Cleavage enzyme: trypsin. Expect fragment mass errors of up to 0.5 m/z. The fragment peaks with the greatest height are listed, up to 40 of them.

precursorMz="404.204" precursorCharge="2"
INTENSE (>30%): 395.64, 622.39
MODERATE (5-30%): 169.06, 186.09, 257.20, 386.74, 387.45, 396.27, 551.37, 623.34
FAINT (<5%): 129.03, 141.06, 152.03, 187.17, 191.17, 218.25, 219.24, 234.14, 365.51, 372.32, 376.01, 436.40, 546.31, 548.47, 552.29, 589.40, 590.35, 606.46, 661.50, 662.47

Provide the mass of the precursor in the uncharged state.
From (m/z − 1.00728) × 2 we get 806.393 Da.

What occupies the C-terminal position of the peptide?
Lysine, i.e. K.

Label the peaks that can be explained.
169.06 = b2-NH3, 186.09 = b2, 218.25 = y2, 257.20 = b3, 395.64 = precursor-H2O^2+, 551.37 = y5, 552.29 = y5 isotope, 590.35 = b6, 622.39 = y6, 623.34 = y6 isotope, 661.50 = b7, 662.47 = b7 isotope

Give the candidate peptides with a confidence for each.
GQADAFAK, 99%

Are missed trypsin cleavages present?
No missed sites.